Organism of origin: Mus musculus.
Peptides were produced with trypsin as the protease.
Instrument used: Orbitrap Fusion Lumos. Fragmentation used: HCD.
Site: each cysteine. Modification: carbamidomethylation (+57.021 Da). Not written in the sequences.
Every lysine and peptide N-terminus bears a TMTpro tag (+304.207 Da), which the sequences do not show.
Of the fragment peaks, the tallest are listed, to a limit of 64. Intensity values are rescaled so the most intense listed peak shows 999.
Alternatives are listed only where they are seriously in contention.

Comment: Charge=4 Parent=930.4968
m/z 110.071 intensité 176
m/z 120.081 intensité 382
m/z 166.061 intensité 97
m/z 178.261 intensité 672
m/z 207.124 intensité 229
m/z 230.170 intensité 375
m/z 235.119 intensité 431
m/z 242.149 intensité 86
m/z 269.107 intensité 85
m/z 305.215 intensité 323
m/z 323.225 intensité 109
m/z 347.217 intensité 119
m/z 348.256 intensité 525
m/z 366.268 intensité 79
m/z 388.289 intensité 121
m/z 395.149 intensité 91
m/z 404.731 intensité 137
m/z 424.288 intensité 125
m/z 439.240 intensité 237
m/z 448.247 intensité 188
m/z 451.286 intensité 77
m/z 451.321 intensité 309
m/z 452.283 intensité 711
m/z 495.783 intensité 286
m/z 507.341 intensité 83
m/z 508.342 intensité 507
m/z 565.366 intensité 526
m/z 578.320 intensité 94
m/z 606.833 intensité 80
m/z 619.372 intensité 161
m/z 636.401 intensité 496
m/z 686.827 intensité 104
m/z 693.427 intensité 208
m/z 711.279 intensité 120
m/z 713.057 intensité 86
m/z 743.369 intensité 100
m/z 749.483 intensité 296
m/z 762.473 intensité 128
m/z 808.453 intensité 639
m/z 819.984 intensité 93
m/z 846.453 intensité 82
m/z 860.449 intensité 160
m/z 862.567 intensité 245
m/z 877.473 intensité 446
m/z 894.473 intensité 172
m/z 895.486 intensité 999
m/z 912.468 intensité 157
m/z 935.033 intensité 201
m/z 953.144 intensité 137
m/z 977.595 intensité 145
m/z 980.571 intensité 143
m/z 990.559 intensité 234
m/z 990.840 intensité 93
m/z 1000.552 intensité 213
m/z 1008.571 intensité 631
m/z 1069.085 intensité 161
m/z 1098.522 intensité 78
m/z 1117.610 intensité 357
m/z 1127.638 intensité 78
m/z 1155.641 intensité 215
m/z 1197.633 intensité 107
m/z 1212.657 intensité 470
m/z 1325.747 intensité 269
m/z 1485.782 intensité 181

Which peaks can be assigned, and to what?
110.071 imm(H), 120.081 imm(F), 207.124 int. PH-CO, 235.119 int. PH, 242.149 int. IQ, 269.107 int. HM, 305.215 intact tag, 395.149 int. CPH, 424.288 a1, 451.321 y1, 452.283 b1, 508.342 y2, 565.366 b2, 619.372 y3-NH3, 636.401 y3, 693.427 b3, 711.279 int. PHMTED, 713.057 y13(3+), 749.483 y4, 762.473 y8(2+), 808.453 b4, 819.984 y9(2+), 860.449 b12(2+), 862.567 y5, 877.473 b5-H2O, 895.486 b5, 935.033 y11(2+), 953.144 b19(3+), 977.595 y6, 980.571 a6, 990.559 b6-H2O, 990.840 b20(3+), 1000.552 y12(2+), 1008.571 b6, 1069.085 y13(2+), 1098.522 b16(2+), 1117.610 y14(2+), 1127.638 a7, 1155.641 b7, 1197.633 y15(2+), 1212.657 b8, 1325.747 b9, 1485.782 b10

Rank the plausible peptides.
FIQDSIFGLCPHMTEDNKDLIQGK (99%)

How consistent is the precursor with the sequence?
The calculated value is m/z 930.4993, and the resulting error is -2.7 ppm.

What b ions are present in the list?
b1, b2, b3, b4, b5, b6, b7, b8, b9, b10, b12, b16, b19 and b20.

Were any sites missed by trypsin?
The sequence shows 1: after K18.

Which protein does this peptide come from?
Protein disulfide-isomerase A3 (Pdia3, P27773), residues 235 to 258.